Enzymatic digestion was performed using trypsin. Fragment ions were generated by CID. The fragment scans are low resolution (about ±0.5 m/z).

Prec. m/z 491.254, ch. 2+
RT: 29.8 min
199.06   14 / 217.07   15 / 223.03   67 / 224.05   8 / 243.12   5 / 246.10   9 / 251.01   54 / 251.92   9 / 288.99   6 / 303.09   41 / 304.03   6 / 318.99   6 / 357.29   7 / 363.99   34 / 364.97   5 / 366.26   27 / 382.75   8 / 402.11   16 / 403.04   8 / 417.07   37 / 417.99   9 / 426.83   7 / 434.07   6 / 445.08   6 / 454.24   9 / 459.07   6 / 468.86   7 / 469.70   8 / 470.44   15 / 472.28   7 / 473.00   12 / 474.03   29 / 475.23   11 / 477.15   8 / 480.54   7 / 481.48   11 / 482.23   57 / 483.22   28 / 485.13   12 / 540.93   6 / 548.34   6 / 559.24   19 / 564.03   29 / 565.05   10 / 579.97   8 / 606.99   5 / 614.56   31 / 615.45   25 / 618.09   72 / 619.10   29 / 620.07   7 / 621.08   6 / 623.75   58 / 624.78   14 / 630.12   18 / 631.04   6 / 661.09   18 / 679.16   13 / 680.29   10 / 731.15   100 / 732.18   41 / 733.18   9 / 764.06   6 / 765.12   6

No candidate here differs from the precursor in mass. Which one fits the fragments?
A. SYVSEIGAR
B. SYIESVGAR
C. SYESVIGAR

B, i.e. SYIESVGAR. Per candidate, the matched b and y ions number 6 for A, 10 for B and 6 for C.

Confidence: 98%
Peaks accounted for: 223.03: a2+ | 246.10: y2+ | 251.01: b2+ | 303.09: y3+ | 363.99: b3+ | 364.97: b3+ M+1 | 366.26: y7++ | 402.11: y4+ | 482.23: prec-H2O++ | 579.97: b5+ | 618.09: y6+ | 619.10: y6+ M+1 | 661.09: b6-H2O+ | 679.16: b6+ | 731.15: y7+ | 732.18: y7+ M+1